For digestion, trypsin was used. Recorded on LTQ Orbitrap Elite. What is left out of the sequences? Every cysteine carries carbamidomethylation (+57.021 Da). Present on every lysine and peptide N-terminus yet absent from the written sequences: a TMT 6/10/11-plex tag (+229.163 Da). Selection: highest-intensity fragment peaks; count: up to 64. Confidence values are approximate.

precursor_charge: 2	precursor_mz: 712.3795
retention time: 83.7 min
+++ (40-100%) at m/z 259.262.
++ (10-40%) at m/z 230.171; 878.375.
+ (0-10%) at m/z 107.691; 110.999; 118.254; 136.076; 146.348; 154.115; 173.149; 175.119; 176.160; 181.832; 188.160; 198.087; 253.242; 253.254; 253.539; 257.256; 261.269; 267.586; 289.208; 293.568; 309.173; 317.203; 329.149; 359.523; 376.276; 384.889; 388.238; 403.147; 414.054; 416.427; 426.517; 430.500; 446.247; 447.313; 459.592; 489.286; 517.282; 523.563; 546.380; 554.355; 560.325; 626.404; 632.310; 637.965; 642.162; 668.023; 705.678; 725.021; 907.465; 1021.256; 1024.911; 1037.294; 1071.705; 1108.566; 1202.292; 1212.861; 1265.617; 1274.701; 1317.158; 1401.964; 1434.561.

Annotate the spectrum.
y1	376.276
y2	447.313
y3	546.380
y6	907.465
b1	317.203
b2	388.238
b3	517.282
b4	632.310
b6	878.375
a1	289.208
a3	489.286
whole tag	230.171

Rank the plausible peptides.
SAEDMDVAK (prob. 0.99)

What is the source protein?
NADH dehydrogenase [ubiquinone] 1 beta subcomplex subunit 7 (MGAL_10B074610, A0A8B6F5Y0), residues 46 to 54.

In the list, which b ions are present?
b1, b2, b3, b4 and b6.